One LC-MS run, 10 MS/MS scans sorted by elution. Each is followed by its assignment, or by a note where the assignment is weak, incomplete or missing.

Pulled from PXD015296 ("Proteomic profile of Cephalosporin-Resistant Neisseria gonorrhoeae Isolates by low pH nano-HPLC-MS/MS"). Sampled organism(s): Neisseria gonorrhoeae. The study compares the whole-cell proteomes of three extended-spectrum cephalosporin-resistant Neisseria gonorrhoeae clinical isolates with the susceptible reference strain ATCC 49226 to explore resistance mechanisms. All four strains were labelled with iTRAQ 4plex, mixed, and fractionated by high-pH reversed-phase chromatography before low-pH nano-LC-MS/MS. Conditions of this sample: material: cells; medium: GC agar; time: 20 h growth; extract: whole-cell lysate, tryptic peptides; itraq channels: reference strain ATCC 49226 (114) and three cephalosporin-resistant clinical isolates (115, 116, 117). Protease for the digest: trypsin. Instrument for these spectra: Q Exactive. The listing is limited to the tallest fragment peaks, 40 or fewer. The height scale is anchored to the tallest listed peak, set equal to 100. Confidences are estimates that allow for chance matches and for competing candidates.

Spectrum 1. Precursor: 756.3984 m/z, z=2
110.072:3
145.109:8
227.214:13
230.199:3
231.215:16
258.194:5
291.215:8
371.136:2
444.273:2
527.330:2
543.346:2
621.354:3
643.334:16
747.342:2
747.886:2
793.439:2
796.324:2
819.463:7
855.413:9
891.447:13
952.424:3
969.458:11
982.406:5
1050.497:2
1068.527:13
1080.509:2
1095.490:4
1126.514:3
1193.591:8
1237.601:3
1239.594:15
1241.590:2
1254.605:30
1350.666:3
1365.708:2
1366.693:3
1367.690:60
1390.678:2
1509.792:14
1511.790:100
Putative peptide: [iTRAQ4plex]-LWVNPDC[Carbamidomethyl]GLK[iTRAQ4plex] with a sodium ion in place of a proton (+21.982 Da) (unlocalised) (probable, 90%)
Protein's organism: Neisseria gonorrhoeae
Fragment ions: 1511.790: precursor | 1254.605: y9 | 1068.527: y8 | 891.447: b6 | 969.458: y7 | 855.413: y6 | 145.109: cleaved tag | 291.215: y1 | 258.194: b1 | 952.424: y7-NH3 | 621.354: y4 | 230.199: a1 | 444.273: b2 | 543.346: b3 | 747.886: precursor-NH3^2

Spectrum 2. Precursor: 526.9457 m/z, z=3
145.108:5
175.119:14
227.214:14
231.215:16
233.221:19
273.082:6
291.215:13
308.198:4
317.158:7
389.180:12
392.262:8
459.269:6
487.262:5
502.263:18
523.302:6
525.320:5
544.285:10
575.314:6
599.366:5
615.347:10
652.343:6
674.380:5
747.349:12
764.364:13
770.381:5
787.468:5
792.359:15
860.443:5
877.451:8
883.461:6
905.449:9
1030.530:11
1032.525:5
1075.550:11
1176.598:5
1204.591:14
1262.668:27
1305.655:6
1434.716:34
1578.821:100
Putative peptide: [iTRAQ4plex]-GDGIGPEIVAETVR, carrying a sodium ion in place of a proton (+21.982 Da) at an undetermined site (probable, 90%)
Protein's organism: Neisseria gonorrhoeae
Fragment ions: 1578.821: precursor | 1262.668: y12 | 792.359: b7 | 175.119: y1 | 1204.591: b11 | 764.364: a7 | 1075.550: b10 | 544.285: b5 | 905.449: b8 | 877.451: a8 | 317.158: b2 | 1305.655: b12 | 575.314: y5 | 459.269: a4 | 674.380: y6 | 145.108: cleaved tag | 487.262: b4 | 787.468: y7 | 1176.598: a11

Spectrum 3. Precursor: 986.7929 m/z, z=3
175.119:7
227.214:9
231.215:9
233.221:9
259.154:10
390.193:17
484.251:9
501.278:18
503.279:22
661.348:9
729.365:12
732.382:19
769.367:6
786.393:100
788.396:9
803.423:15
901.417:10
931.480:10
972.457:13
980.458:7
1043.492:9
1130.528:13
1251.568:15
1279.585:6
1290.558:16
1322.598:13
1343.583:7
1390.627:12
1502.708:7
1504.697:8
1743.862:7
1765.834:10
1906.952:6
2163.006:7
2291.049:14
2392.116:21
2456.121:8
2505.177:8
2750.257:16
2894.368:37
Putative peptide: [iTRAQ4plex]-NMITGAAQM[Oxidation]DGAILVC[Carbamidomethyl]SAADGPMPQTR with a sodium ion in place of a proton (+21.982 Da); the site is not settled (probable, 90%)
Fragment ions: 786.393: y7 | 503.279: b3 | 2392.116: y24-CH4SO | 732.382: b6 | 501.278: y4 | 390.193: b2 | 1290.558: y12 | 803.423: b7 | 2291.049: y23-CH4SO | 1130.528: y11 | 972.457: y9 | 729.365: y6 | 931.480: b8 | 259.154: b1 | 901.417: y8 | 484.251: y4-NH3 | 661.348: b5 | 1043.492: y10 | 2456.121: y24 | 2505.177: y25-CH4SO | 2163.006: y21-CH4SO | 1502.708: y14 | 1743.862: y17 | 1343.583: b12 | 175.119: y1 | 769.367: y7-NH3 | 1279.585: b12-CH4SO

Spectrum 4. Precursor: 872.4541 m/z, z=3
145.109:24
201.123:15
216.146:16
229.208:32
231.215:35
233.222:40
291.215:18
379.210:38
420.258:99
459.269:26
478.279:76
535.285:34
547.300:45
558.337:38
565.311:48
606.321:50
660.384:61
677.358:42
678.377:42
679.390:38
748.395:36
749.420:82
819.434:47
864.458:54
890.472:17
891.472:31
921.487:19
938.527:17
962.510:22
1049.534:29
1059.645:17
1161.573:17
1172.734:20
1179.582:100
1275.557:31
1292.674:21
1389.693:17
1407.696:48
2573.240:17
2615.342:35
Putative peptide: [iTRAQ4plex]-SGVAVPLSTIATVSWEN[Ammonia-loss]GTEQSVR (outside chance, 30%); else [iTRAQ4plex]-SGVAVPLSTIATVSWENGTEQ[Ammonia-loss]SVR (outside chance, 5%)
Same sequence; the site is what is uncertain.
Fragment ions, assuming the first: 558.337: b5 | 2615.342: precursor | 1275.557: y11 | 459.269: b4 | 145.109: cleaved tag | 938.527: b9-H2O

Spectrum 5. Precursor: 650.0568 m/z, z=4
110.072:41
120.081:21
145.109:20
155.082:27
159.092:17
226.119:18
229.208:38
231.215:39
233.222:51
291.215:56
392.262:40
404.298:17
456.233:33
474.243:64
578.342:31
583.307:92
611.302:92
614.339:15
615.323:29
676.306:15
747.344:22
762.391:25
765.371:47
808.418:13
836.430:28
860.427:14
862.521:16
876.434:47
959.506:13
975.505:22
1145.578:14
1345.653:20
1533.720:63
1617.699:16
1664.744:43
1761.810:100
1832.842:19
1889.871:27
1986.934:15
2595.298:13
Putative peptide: [iTRAQ4plex]-ANSGHPGAPMGMAEMAETLWTK[iTRAQ4plex] plus a sodium ion in place of a proton (+21.982 Da), site not determined (probable, 90%)
Fragment ions: 1761.810: y14 | 583.307: a5 | 611.302: b5 | 474.243: b4 | 1533.720: y12 | 291.215: y1 | 765.371: b7 | 1664.744: y13 | 110.072: imm(H) | 392.262: y2 | 456.233: b4-H2O | 578.342: y3 | 155.082: internal PG | 1889.871: y16 | 1345.653: y10 | 145.109: cleaved tag | 1832.842: y15 | 226.119: internal PGA | 159.092: imm(W) | 1986.934: y17 | 1145.578: y8

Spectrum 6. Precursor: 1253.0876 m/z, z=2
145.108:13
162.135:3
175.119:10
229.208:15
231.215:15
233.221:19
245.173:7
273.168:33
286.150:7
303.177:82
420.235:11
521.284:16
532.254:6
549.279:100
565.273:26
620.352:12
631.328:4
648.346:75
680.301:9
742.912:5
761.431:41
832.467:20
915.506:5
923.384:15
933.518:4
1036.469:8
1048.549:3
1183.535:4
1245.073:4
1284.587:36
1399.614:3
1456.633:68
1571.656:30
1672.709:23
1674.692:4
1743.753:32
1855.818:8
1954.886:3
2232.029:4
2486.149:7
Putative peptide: [iTRAQ4plex]-QFEVLATN[Deamidated]GDTFLGGEDFDQR with an M+1 precursor (probable, 90%)
PTMs: an iTRAQ 4-plex tag on the N-terminus and deamidation on N8; Chemical formula: C107[13C]3H162N27[15N]O39; Bond coverage: 17 of 20; Protein's organism: Neisseria gonorrhoeae
Fragment ions: 549.279: b3 | 303.177: y2 | 648.346: b4 | 1456.633: y13 | 761.431: b5 | 1284.587: y11 | 273.168: b1 | 1743.753: y16 | 1571.656: y14 | 565.273: y4 | 1672.709: y15 | 832.467: b6 | 521.284: a3 | 923.384: y8 | 145.108: cleaved tag | 620.352: a4 | 420.235: b2 | 175.119: y1 | 680.301: y5 | 1036.469: y9 | 245.173: a1 | 286.150: y2-NH3 | 532.254: b3-NH3 | 915.506: b7-H2O | 1183.535: y10 | 933.518: b7 | 1048.549: b8 | 1399.614: y12

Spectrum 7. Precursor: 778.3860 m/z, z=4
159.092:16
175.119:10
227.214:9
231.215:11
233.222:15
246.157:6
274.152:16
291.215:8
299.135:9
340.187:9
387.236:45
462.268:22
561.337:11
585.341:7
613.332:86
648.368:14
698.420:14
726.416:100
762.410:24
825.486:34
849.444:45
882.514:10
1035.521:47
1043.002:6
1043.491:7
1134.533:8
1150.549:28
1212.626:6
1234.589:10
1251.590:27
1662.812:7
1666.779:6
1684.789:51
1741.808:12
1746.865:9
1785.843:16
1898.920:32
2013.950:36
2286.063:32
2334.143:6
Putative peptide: no peptide assigned

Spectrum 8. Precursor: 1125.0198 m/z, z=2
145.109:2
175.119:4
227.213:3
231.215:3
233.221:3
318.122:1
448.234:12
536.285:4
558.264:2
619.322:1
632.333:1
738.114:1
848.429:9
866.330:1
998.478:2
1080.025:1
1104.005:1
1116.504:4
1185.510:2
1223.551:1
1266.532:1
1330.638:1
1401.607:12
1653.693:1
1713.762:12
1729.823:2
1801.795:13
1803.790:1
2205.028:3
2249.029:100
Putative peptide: [iTRAQ4plex]-LYDTYGFPYDLTADIC[Carbamidomethyl]R with a sodium ion in place of a proton (+21.982 Da); the site is not settled (uncertain, 40%)
Fragment ions: 2249.029: precursor | 1801.795: b14 | 1713.762: y14 | 448.234: y3 | 1401.607: b10 | 848.429: y7 | 175.119: y1 | 536.285: b3 | 1116.504: precursor-NH3^2 | 145.109: cleaved tag | 318.122: y2-NH3 | 619.322: b4-H2O

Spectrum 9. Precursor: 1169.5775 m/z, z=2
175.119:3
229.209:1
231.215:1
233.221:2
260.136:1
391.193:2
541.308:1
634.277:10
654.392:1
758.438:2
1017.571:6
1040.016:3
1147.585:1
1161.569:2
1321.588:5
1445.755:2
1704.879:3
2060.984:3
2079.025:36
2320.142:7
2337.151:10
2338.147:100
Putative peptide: [iTRAQ4plex]-DAPILLLDEATSALDNESER and a sodium ion in place of a proton (+21.982 Da), position not fixed by the fragments (uncertain, 40%)
Fragment ions: 2338.147: precursor | 2079.025: y19 | 634.277: y5 | 1017.571: b8 | 1321.588: y12 | 1704.879: b15 | 175.119: y1 | 1040.016: y19^2 | 391.193: y3 | 541.308: b4 | 654.392: b5 | 260.136: b1

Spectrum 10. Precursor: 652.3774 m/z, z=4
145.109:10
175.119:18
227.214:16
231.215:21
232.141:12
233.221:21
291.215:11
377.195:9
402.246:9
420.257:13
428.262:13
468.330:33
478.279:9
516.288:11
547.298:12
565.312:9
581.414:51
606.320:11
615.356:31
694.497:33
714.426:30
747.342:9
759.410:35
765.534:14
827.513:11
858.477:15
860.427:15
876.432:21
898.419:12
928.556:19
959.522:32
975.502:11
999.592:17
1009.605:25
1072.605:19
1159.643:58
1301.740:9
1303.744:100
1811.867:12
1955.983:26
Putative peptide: [iTRAQ4plex]-PLLIIAEDVEGEALATLVVNNIR (secure, 99%)
PTMs: an iTRAQ 4-plex tag on the N-terminus; Chemical formula: C114[13C]3H200N29[15N]O36; Bond coverage: 13 of 22
Fragment ions: 1303.744: precursor^2 | 581.414: b4 | 468.330: b3 | 694.497: b5 | 615.356: y5 | 714.426: y6 | 1009.605: b8 | 928.556: y8 | 175.119: y1 | 999.592: y9 | 765.534: b6 | 516.288: y4 | 827.513: y7 | 145.109: cleaved tag | 402.246: y3